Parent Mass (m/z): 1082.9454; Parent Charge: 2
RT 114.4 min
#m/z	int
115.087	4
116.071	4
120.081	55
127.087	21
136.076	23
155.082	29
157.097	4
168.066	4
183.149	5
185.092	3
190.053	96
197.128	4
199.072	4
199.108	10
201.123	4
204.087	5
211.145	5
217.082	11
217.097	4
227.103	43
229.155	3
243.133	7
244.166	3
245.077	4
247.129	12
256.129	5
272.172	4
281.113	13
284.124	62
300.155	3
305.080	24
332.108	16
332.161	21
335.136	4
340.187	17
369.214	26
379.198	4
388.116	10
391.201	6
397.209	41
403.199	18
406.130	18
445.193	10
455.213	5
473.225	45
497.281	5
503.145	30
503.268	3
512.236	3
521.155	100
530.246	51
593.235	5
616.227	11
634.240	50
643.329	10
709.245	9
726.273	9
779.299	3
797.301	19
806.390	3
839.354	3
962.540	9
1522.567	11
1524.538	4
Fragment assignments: 120.081 -> imm. F | 127.087 -> int. GP-CO | 136.076 -> imm. Y | 155.082 -> int. GP | 190.053 -> b1 | 199.072 -> int. DT-H2O | 199.108 -> int. PE-CO | 217.082 -> int. DT | 227.103 -> int. PE | 243.133 -> int. EL | 245.077 -> int. DE | 247.129 -> y2 | 284.124 -> int. GPE | 305.080 -> b2 | 332.108 -> int. DTD | 335.136 -> int. GNY | 340.187 -> int. PEL | 388.116 -> b3-H2O | 391.201 -> int. NYI | 397.209 -> int. IGPE | 406.130 -> b3 | 445.193 -> int. DTDL | 455.213 -> y4-H2O | 473.225 -> y4 | 503.145 -> b4-H2O | 512.236 -> y5-H2O | 521.155 -> b4 | 530.246 -> y5 | 616.227 -> b5-H2O | 634.240 -> b5 | 643.329 -> y6 | 779.299 -> b6-H2O | 797.301 -> b6 | 806.390 -> y7 | 1522.567 -> b12
Call: (ac)-M(ox)DTDLYDEFGNYIGPELD
Confidence: 99%
Modifications: acetylation on the N-terminus and oxidation on M1
Calculated monoisotopic mass: 2163.8830 Da
Error: -3.1 ppm
Matched intensity: 82%
Bond coverage: 11 of 17
Protein's organism: Homo sapiens
Observed mass: 2163.876 Da
Stretches of unproven order: D7-N11, P15-E16, L17-D18

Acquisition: Source organism: Homo sapiens. Conditions of this sample: method: Q Exactive. Peptide fragmentation: HCD.